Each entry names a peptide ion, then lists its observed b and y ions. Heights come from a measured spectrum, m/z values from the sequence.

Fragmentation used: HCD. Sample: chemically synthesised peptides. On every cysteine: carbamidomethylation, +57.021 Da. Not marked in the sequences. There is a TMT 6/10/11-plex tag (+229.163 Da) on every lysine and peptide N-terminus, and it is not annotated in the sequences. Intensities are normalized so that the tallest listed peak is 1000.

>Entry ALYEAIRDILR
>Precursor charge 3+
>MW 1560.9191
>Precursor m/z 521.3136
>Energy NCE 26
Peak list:
1. 175.1190/460 [y1]
2. 401.2871/370 [y3]
3. 414.2914/90 [b2]
4. 428.7718/1000 [y7^2]
5. 516.3140/250 [y4]
6. 523.8134/90 [b7^2]
7. 574.8248/40 [y9^2]
8. 577.3547/120 [b3]
9. 581.3269/830 [b8^2]
10. 631.3668/80 [y10^2]
11. 637.8690/200 [b9^2]
12. 694.4109/1000 [b10^2]
13. 706.3973/610 [b4]
14. 777.4344/180 [b5]

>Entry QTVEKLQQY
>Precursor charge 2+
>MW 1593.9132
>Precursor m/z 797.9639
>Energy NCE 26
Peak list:
1. 182.0812/20 [y1]
2. 310.1397/30 [y2]
3. 358.2288/260 [b1]
4. 438.1983/20 [y3]
5. 459.2765/100 [b2]
6. 522.8263/200 [b5^2]
7. 558.3448/110 [b3]
8. 579.3683/270 [b6^2]
9. 643.3976/770 [b7^2]
10. 687.3875/160 [b4]
11. 707.4269/1000 [b8^2]
12. 908.5403/130 [y5]
13. 1037.5829/120 [y6]
14. 1136.6512/90 [y7]
15. 1157.7294/70 [b6]
16. 1237.6990/210 [y8]
17. 1285.7880/50 [b7]

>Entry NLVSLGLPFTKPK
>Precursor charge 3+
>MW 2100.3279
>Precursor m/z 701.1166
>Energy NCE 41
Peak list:
1. 344.2131/470 [b1]
2. 376.2757/150 [y1]
3. 415.7968/50 [y3^2]
4. 457.2972/540 [b2]
5. 466.3207/110 [y4^2]
6. 473.3285/1000 [y2]
7. 539.8549/30 [y5^2]
8. 556.3656/430 [b3]
9. 588.3813/590 [y6^2]
10. 643.3976/430 [b4]
11. 644.9233/40 [y7^2]
12. 673.4340/60 [y8^2]
13. 729.9761/30 [y9^2]
14. 756.4817/180 [b5]
15. 773.4921/50 [y10^2]
16. 813.5032/680 [b6]
17. 815.0106/50 [b11^2]
18. 823.0263/20 [y11^2]
19. 830.5864/70 [y3]
20. 926.5872/240 [b7]
21. 931.6341/90 [y4]
22. 1078.7025/60 [y5]
23. 1170.7084/20 [b9]
24. 1175.7552/250 [y6]
25. 1271.7561/10 [b10]
26. 1345.8608/30 [y8]
27. 1545.9769/10 [y10]

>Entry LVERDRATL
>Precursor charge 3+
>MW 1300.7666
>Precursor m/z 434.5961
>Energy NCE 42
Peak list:
1. 132.1019/210 [y1]
2. 233.1496/100 [y2]
3. 343.2543/1000 [b1]
4. 364.2368/80 [b4^2]
5. 366.2116/60 [y6^2]
6. 421.7503/280 [b5^2]
7. 442.3227/410 [b2]
8. 460.2878/130 [y4]
9. 480.2671/100 [y8^2]
10. 499.8009/20 [b6^2]
11. 535.3194/10 [b7^2]
12. 571.3653/160 [b3]
13. 575.3148/90 [y5]
14. 842.4933/40 [b5]

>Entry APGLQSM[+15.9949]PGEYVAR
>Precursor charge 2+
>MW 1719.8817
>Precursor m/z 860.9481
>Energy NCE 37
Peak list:
1. 175.1190/270 [y1]
2. 246.1561/60 [y2]
3. 301.2073/1000 [b1]
4. 345.2245/40 [y3]
5. 398.2601/20 [b2]
6. 455.2816/120 [b3]
7. 508.2878/230 [y4]
8. 568.3656/170 [b4]
9. 637.3304/20 [y5]
10. 694.3519/30 [y6]
11. 696.4242/160 [b5]
12. 710.8481/30 [y13^2]
13. 783.4562/150 [b6]
14. 791.4046/420 [y7]
15. 930.4916/70 [b7]
16. 938.4400/20 [y8]
17. 1025.4720/30 [y9]
18. 1153.5306/10 [y10]
19. 1420.6890/50 [y13]

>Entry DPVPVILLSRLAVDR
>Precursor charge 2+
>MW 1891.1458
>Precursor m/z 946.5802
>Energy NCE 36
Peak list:
1. 175.1190/260 [y1]
2. 290.1459/10 [y2]
3. 345.1971/410 [b1]
4. 442.2499/70 [b2]
5. 460.2514/10 [y4]
6. 541.3184/160 [b3]
7. 573.3355/20 [y5]
8. 660.4161/10 [b10^2]
9. 676.4246/130 [y12^2]
10. 725.9589/10 [y13^2]
11. 737.4395/30 [b5]
12. 752.4766/20 [b12^2]
13. 774.4852/1000 [y14^2]
14. 802.0109/20 [b13^2]
15. 850.5236/40 [b6]
16. 859.5244/350 [b14^2]
17. 929.5527/30 [y8]
18. 963.6076/20 [b7]
19. 1351.8420/20 [y12]
20. 1718.0414/10 [b14]

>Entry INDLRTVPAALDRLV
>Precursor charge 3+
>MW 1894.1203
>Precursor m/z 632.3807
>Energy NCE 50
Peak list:
1. 118.0863/30 [y1]
2. 231.1703/100 [y2]
3. 343.2543/310 [b1]
4. 387.2714/350 [y3]
5. 421.2583/90 [b5^2]
6. 457.2972/260 [b2]
7. 471.7821/40 [b6^2]
8. 502.2984/50 [y4]
9. 521.3163/60 [b7^2]
10. 569.8427/50 [b8^2]
11. 572.3242/1000 [b3]
12. 605.3613/100 [b9^2]
13. 605.8669/80 [y11^2]
14. 615.3824/30 [y5]
15. 640.8798/60 [b10^2]
16. 662.4090/50 [y12^2]
17. 685.4082/110 [b4]
18. 686.4196/110 [y6]
19. 754.9354/30 [b12^2]
20. 757.4567/100 [y7]
21. 854.5094/280 [y8]
22. 953.5778/30 [y9]
23. 1054.6255/40 [y10]
24. 1209.7153/10 [b9]